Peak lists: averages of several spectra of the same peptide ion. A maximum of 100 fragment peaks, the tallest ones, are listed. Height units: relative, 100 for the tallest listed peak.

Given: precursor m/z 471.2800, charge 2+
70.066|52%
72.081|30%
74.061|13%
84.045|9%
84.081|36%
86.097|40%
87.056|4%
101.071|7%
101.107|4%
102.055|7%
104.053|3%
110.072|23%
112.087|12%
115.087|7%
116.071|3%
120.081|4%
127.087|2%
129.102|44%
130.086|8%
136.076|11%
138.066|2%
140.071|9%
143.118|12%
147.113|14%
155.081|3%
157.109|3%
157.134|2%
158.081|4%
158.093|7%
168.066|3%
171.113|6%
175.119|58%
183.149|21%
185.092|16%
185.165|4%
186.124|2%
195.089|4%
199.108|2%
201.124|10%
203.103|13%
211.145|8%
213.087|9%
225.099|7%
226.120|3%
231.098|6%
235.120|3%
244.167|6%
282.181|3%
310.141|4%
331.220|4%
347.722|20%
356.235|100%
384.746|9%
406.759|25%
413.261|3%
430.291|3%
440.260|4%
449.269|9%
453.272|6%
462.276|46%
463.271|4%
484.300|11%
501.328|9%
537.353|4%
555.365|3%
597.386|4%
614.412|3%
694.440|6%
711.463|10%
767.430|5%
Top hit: ETPIAVRR
Confidence in the match: high
Mods: none
Formula: C40H72N14O12
Calculated monoisotopic mass: 940.5454 Da
Matched intensity: 66%
Backbone bonds with an ion: 7 of 7
Protein: Exodeoxyribonuclease III (xthA, P09030)
Residues: 71-78
Species: Escherichia coli
Order not shown by the fragments: none
Matched peaks:
70.066  imm P
72.081  imm V
74.061  imm T
84.045  imm E-H2O
86.097  imm L/I
102.055  a1
112.087  imm R-NH3
143.118  internal AV-CO
157.109  y1-H2O
158.093  y1-NH3
171.113  internal AV
175.119  y1
183.149  internal PI-CO
199.108  internal TP
203.103  a2
211.145  internal PI
213.087  b2-H2O
231.098  b2
282.181  internal PIA
310.141  b3-H2O
331.220  y2
347.722  y6-NH3++
356.235  y6++
406.759  y7++
413.261  y3-NH3
430.291  y3
462.276  p-H2O++
484.300  y4-NH3
501.328  y4
537.353  internal PIAVR
597.386  y5-NH3
614.412  y5
694.440  y6-NH3
711.463  y6

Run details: The sample comes from Escherichia coli. Note that fragmentation was by HCD.